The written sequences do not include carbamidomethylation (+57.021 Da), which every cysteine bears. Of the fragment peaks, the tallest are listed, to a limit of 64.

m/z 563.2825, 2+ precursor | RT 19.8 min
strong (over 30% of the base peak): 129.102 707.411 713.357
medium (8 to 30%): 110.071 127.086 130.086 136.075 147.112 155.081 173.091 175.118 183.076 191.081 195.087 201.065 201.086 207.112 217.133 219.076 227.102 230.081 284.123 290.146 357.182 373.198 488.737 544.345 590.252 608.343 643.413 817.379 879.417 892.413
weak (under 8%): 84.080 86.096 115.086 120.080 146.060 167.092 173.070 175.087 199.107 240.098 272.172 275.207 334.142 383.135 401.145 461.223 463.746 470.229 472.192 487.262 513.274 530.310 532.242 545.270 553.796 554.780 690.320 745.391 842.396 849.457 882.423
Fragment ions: 147.112 y1, 275.207 y2, 608.343 y5, 707.411 y6, 201.086 b2, 129.102 y1-18, 130.086 y1-17, 544.345 y5-64, 643.413 y6-64, 183.076 b2-18, 401.145 b3-18, 173.091 a2, 84.080 imm K-17
Potential peptides: {"EAW[+31.9898]VSM[+15.9949]VKK": "highly likely"}
Mods: dioxidation on W3 and oxidation on M6
Elemental formula: C49H80N12O16S
Theoretical neutral mass: 1124.5536 Da
Error: -2.8 ppm
Cleavages seen: 5 of 8

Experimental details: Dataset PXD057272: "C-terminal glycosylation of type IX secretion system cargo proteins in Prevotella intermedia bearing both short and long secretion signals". The sample was sourced from Prevotella intermedia ATCC 25611 = DSM 20706. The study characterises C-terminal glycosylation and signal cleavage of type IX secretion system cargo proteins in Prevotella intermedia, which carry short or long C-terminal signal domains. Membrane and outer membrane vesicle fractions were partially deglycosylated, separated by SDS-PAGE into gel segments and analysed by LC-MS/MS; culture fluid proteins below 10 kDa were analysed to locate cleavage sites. The sample: strain: ATCC 25611; medium: brain-heart infusion and tryptic soy broth with hemin, vitamin K and cysteine; time: 24 h growth. The sample was digested using trypsin. The measurements were made on Orbitrap Fusion Lumos.